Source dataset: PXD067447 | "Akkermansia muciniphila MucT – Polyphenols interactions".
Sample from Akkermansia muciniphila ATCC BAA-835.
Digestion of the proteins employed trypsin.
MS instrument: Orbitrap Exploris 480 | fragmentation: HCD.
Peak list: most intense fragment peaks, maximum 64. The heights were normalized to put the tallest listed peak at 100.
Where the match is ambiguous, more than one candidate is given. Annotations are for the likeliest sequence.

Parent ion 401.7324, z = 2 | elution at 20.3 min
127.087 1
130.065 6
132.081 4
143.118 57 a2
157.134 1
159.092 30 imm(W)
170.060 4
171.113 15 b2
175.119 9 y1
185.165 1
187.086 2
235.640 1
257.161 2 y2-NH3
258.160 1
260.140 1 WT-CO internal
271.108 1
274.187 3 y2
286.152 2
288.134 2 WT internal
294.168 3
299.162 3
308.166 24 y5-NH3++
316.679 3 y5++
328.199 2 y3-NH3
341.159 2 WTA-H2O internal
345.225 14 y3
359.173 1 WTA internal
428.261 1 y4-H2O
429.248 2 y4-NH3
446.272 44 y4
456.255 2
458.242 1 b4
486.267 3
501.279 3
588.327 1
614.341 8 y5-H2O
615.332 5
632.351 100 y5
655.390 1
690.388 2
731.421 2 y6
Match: AVWTAVR
How sure: 99%
Mods: none; Calculated monoisotopic mass: 801.4497 Da; Matched intensity: 87%; Bonds covered: 6 of 6; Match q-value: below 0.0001; Protein's organism: Akkermansia muciniphila; Observed mass: 801.450 Da; Stretches of unproven order: none